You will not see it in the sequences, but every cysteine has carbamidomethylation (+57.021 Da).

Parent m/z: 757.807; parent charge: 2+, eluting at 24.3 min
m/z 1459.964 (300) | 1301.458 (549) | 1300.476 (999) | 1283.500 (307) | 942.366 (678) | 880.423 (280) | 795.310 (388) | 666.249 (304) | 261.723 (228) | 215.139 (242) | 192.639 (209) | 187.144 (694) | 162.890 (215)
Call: TIDNEFESDECR - very likely
Modified residues: only the fixed ones
Calculated monoisotopic mass: 1513.5991 Da
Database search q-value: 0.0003
Protein match: Anti-sigma factor RshA (rshA, A0A0D8FVJ3)
Position in protein: 6-17
Ion assignments: 187.144 = a2, 215.139 = b2, 666.249 = y5, 942.366 = y7, 1300.476 = y10

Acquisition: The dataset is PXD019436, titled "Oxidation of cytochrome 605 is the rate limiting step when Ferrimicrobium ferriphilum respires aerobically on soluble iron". Sample origin: Ferrimicrobium acidiphilum DSM 19497. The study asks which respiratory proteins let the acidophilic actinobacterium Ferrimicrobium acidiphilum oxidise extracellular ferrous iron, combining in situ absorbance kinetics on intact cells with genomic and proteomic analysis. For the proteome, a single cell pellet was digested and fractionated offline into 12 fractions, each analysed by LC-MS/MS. Conditions of this sample: strain: DSM 19497; material: cells. Enzyme used for proteolysis: trypsin. Which instrument and fragmentation? Orbitrap Fusion and HCD.